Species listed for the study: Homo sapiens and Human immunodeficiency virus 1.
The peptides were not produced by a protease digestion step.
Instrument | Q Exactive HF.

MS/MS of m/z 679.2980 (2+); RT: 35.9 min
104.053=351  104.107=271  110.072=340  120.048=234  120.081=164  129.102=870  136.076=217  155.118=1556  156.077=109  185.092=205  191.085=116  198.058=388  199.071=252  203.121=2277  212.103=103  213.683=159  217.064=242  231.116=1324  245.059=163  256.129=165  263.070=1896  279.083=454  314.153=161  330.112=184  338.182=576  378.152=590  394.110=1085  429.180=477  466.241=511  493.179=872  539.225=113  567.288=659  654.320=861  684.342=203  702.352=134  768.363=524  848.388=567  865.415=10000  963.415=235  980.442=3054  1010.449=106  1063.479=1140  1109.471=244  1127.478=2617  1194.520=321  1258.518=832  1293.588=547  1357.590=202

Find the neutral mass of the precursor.
1356.581 Da = 2 × (m/z − 1.00728).

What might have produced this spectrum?
VMM(ox)DPNSTQRY
Match probability: 99%
Alternatives: nothing close

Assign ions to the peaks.
mz,ion
104.053,Imm-M
136.076,Imm-Y
203.121,a(2)
212.103,PN internal
231.116,b(2)
263.070,M(ox)D internal
279.083,MM(ox) internal
314.153,b(3)-CH4SO
338.182,y(2)
378.152,b(3)
394.110,MM(ox)D internal
429.180,b(4)-CH4SO
466.241,y(3)
493.179,b(4)
567.288,y(4)
654.320,y(5)
684.342,PNSTQR internal
768.363,y(6)
848.388,y(7)-NH3
865.415,y(7)
963.415,y(8)-NH3
980.442,y(8)
1063.479,y(9)-CH4SO
1109.471,y(9)-H2O
1127.478,y(9)
1194.520,y(10)-CH4SO
1258.518,y(10)
1357.590,precursor

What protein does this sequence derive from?
Exportin-5 (XPO5, Q9HAV4, Homo sapiens), residues 19 to 29.

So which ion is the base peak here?
The peak at m/z 865.415 comes from y(7), that is, the last 7 residues (PNSTQRY), charge 1+.